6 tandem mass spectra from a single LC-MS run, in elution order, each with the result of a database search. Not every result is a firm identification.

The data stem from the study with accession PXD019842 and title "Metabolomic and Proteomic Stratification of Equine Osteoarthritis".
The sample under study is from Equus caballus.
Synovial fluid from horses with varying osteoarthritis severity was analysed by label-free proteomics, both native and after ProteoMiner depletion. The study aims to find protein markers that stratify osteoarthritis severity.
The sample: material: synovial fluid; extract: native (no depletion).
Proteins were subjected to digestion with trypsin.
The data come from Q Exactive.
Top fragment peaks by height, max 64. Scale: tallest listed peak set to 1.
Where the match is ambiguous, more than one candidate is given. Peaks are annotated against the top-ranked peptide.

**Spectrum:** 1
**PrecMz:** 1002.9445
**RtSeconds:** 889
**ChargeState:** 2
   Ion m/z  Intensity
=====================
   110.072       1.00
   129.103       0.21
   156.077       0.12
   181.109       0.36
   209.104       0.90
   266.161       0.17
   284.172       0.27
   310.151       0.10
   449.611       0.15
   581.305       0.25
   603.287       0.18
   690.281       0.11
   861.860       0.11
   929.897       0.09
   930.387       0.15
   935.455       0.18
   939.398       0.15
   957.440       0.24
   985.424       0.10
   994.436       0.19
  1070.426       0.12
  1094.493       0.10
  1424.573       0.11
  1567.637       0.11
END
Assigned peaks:
m/z 284.172: y2 +HK
m/z 581.305: y5 +PAE
m/z 935.455: y8 +PQE
m/z 1567.637: y13
m/z 209.104: b2 +HA
m/z 310.151: b3 +T
m/z 690.281: b6 +KD(na)D
m/z 1070.426: b9 +NEH
m/z 1424.573: b12 +PQE
m/z 929.897: b16^2
m/z 129.103: y1-18
m/z 266.161: y2-18
m/z 181.109: a2
m/z 994.436: precursor-17^2
m/z 110.072: imm. H
Candidate peptides:
1. HATKDDNEHPQEPAEHK with a sodium ion in place of a proton (+21.982 Da) (unlocalised)	fairly confident

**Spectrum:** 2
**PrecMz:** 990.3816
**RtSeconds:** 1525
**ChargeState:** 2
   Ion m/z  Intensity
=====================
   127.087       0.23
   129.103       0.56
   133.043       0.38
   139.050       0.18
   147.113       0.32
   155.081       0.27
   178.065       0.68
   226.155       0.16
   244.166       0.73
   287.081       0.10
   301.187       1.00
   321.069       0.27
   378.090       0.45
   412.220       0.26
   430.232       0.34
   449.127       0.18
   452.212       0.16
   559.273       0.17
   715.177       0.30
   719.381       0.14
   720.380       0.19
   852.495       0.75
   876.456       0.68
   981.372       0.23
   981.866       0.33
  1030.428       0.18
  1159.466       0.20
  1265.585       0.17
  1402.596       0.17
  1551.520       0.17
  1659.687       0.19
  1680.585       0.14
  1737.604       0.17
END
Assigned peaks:
m/z 147.113: y1 +K
m/z 244.166: y2 +P
m/z 301.187: y3 +G
m/z 430.232: y4 +E
m/z 559.273: y5 +E
m/z 1265.585: y11
m/z 1402.596: y12 +D(na)
m/z 1659.687: y15 +GAE
m/z 321.069: b2 +C(cam)C(cam)
m/z 378.090: b3 +G
m/z 449.127: b4 +A
m/z 715.177: b6 +ED(na)
m/z 129.103: y1-18
m/z 226.155: y2-18
m/z 412.220: y4-18
m/z 133.043: a1
m/z 981.372: precursor-18^2
m/z 981.866: precursor-17^2
m/z 127.087: int. GP-28
m/z 155.081: int. GP
Candidate peptides:
1. C(cam)C(cam)GAEDKEAC(cam)FAEEGPK with a sodium ion in place of a proton (+21.982 Da); the site is not settled	fairly confident
From protein: Albumin (ALB, A0A3Q2I2E9) | Location: 618-634 | Taxon: Equus caballus

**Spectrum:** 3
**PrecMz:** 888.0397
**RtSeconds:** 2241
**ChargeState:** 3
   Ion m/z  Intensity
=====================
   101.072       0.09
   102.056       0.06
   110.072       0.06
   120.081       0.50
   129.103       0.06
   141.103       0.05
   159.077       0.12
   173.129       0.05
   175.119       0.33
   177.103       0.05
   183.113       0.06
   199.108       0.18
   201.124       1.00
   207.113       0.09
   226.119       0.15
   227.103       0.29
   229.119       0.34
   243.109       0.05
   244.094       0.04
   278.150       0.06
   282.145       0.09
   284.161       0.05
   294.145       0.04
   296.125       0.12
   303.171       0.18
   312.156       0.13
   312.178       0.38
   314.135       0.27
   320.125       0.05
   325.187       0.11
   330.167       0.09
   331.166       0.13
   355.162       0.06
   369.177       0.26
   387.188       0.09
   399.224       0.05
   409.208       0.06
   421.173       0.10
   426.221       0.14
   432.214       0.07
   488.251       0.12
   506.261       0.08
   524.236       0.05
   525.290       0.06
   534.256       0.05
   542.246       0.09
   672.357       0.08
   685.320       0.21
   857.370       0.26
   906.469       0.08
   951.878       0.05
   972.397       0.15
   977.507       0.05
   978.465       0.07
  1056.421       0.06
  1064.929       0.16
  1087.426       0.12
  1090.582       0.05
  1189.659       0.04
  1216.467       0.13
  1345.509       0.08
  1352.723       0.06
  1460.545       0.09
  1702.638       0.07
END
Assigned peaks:
m/z 175.119: y1 +R
m/z 312.178: y2 +H
m/z 426.221: y3 +N
m/z 525.290: y4 +V
m/z 685.320: y5 +C(cam)
m/z 857.370: y7 +GD
m/z 972.397: y8 +D
m/z 1087.426: y9 +D
m/z 1216.467: y10 +E
m/z 1345.509: y11 +E
m/z 1460.545: y12 +N(deam)
m/z 1702.638: y14 +NQ
m/z 951.878: y16^2 +SL
m/z 1064.929: y18^2 +PE
m/z 229.119: b2 +DL
m/z 330.167: b3 +T
m/z 387.188: b4 +G
m/z 534.256: b5 +F
m/z 1056.421: y18-17^2
m/z 312.156: b3-18
m/z 369.177: b4-18
m/z 201.124: a2
m/z 506.261: a5
m/z 159.077: int. TG
m/z 199.108: int. PE-28
m/z 227.103: int. PE
m/z 243.109: int. NQ
m/z 244.094: int. QN(deam)
m/z 296.125: int. PES-18
m/z 314.135: int. PES
m/z 101.072: imm. Q
m/z 102.056: imm. E
m/z 110.072: imm. H
m/z 120.081: imm. F
Candidate peptides:
1. DLTGFPESLNQN(deam)EEDDGDC(cam)VNHR	leaning
2. DLTGFPESLN(deam)QNEEDDGDC(cam)VNHR	doubtful
The site of the modification is ambiguous.
From protein: Alpha-2-macroglobulin (A2M, F6RI47) | Location: 626-648 | Taxon: Equus caballus

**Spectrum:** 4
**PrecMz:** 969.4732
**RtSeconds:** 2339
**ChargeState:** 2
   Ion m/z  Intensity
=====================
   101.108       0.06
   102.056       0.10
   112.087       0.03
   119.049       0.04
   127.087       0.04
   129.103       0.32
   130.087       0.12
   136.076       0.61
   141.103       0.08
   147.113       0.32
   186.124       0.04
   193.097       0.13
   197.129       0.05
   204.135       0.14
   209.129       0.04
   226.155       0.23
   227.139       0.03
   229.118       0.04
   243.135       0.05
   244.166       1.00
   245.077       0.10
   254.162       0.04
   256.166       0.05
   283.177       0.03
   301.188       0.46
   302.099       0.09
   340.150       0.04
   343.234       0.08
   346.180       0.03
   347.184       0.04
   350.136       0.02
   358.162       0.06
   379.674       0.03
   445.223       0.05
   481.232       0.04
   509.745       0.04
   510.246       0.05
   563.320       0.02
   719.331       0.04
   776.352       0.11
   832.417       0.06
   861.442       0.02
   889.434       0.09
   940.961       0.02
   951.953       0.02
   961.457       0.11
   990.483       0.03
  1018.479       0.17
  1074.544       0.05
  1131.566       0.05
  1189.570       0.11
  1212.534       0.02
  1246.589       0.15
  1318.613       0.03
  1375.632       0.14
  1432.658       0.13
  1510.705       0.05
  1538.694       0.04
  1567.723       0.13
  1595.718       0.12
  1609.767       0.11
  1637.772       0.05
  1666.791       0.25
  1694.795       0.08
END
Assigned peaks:
m/z 147.113: y1 +K
m/z 244.166: y2 +P
m/z 343.234: y3 +V
m/z 563.320: y5 +GY
m/z 254.162: b2 +RP
m/z 719.331: b6
m/z 832.417: b7 +L
m/z 1018.479: b8 +E(cam)
m/z 509.745: b8^2
m/z 1131.566: b9 +L
m/z 1246.589: b10 +D
m/z 1375.632: b11 +E
m/z 1432.658: b12 +G
m/z 1595.718: b13 +Y
m/z 1694.795: b14 +V
m/z 129.103: y1-18
m/z 130.087: y1-17
m/z 226.155: y2-18
m/z 227.139: y2-17
m/z 1666.791: y14-18
m/z 990.483: a8
m/z 1567.723: a13
m/z 197.129: int. VP
m/z 229.118: int. LD
m/z 245.077: int. DE
m/z 302.099: int. DEG
m/z 340.150: int. LDE-18
m/z 350.136: int. EGY
m/z 358.162: int. LDE
m/z 101.108: imm. K
m/z 102.056: imm. E
m/z 112.087: imm. R-17
m/z 136.076: imm. Y
m/z 510.246: b8^2 M+1
Candidate peptides:
1. RPC(cam)FSALE(cam)LDEGYVPK	doubtful
2. RPC(cam)FSALELD(cam)EGYVPK	doubtful
3. RPC(cam)FSALELDE(cam)GYVPK	doubtful
The site of the modification is ambiguous.

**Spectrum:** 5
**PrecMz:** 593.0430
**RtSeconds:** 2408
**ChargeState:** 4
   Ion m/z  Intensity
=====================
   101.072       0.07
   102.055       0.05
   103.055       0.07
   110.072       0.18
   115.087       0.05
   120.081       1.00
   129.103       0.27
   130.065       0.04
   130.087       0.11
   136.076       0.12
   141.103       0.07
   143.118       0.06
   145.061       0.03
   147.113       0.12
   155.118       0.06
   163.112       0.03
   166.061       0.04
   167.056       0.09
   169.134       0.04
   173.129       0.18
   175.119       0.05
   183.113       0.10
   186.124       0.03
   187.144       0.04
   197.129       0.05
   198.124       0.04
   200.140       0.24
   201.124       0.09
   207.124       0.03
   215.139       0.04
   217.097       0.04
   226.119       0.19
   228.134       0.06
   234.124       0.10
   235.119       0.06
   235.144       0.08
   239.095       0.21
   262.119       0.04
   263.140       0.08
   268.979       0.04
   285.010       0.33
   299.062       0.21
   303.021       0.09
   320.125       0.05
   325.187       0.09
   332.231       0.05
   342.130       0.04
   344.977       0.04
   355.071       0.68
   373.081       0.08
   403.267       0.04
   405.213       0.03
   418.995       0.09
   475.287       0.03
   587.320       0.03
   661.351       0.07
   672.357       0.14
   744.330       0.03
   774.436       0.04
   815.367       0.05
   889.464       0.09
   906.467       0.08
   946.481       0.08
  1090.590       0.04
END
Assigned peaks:
m/z 147.113: y1 +K
m/z 332.231: y2 +K(cam)
m/z 403.267: y3 +A
m/z 661.351: y5 +EE
m/z 774.436: y6 +I
m/z 889.464: y7 +D
m/z 946.481: y8 +G
m/z 228.134: b2 +NL
m/z 744.330: b6
m/z 815.367: b7 +A
m/z 129.103: y1-18
m/z 130.087: y1-17
m/z 200.140: a2
m/z 320.125: int. FGD
m/z 102.055: imm. E
m/z 110.072: imm. H
m/z 120.081: imm. F
m/z 136.076: imm. Y
Candidate peptides:
1. NLYHSEAFSINFGDIEEAK(cam)K	leaning
2. NLYHSEAFSINFGDIE(cam)EAKK	doubtful
The site of the modification is ambiguous.

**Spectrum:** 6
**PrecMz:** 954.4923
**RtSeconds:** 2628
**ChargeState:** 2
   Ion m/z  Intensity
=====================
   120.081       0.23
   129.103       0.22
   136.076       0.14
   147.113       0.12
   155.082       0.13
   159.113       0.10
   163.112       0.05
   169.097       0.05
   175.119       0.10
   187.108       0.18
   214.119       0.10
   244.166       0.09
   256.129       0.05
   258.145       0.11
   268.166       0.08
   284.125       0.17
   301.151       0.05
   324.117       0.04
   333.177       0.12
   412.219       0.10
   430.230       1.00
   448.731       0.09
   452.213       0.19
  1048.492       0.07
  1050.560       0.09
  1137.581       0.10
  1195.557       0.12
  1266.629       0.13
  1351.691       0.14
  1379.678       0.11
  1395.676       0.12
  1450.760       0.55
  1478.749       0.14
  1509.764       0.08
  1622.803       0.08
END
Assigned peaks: none
Candidate peptides: unassigned